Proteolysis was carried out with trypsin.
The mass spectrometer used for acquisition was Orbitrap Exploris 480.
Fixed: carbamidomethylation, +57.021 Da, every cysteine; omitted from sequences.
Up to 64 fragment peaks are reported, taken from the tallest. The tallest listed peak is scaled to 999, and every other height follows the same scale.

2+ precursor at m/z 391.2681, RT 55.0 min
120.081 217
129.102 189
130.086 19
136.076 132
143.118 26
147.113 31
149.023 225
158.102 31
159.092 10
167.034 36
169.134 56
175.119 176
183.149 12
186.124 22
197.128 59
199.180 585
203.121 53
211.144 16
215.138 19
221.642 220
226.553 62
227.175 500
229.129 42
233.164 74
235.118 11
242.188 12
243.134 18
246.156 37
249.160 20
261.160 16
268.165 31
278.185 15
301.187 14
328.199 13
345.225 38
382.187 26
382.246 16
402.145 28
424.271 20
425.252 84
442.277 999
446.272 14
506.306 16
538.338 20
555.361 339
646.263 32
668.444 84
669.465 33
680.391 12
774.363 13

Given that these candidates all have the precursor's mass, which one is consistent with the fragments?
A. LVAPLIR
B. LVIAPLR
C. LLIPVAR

C, LLIPVAR. Matched b and y ion counts: 2 for A, 2 for B and 9 for C.

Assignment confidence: very strong, 99%
Interpreted peaks:
169.13 → int. PV-CO
175.12 → y1
183.15 → int. IP-CO
197.13 → int. PV
199.18 → a2
211.14 → int. IP
221.64 → y4 2+
227.18 → b2
229.13 → y2-NH3
246.16 → y2
268.17 → int. PVA
278.19 → y5 2+
328.20 → y3-NH3
345.23 → y3
425.25 → y4-NH3
442.28 → y4
538.34 → y5-NH3
555.36 → y5
668.44 → y6